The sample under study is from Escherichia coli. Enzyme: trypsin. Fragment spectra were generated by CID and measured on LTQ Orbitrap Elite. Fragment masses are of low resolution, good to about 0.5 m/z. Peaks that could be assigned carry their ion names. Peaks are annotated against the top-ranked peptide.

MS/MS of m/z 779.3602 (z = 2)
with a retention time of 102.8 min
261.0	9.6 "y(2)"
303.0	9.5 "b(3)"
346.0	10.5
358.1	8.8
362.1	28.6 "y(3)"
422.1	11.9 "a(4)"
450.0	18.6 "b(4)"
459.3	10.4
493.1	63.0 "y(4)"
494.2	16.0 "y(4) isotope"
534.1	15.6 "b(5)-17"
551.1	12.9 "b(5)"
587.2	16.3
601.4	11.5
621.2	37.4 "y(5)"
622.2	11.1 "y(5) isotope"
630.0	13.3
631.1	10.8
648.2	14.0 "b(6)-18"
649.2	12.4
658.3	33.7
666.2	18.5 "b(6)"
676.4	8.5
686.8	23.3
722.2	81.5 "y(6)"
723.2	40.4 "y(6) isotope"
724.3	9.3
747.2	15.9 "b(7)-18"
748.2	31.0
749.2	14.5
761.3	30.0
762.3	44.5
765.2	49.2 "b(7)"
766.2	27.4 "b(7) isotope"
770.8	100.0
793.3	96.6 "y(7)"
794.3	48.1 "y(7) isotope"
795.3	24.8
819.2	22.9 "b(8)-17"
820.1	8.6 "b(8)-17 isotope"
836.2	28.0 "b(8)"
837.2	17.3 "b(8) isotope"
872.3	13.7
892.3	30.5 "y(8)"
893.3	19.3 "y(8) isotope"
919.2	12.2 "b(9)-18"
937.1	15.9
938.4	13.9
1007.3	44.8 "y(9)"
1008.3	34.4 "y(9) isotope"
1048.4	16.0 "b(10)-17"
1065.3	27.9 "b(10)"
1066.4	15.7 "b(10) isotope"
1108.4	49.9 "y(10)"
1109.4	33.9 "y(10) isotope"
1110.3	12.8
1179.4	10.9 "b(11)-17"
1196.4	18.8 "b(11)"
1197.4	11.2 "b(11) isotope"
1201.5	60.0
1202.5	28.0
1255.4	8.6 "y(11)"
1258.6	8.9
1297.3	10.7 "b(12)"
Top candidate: GMNFTDVATQMTNK - near certain
Formula: C64H104N18O23S2 | Calculated monoisotopic mass: 1556.6963 Da | Share of listed intensity explained: 65% | Bonds covered: 10 of 13 | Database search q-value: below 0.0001 | Organism: Escherichia coli | Precursor neutral mass: 1556.706 Da | Order not fixed by the main ion series: G1-N3, N13-K14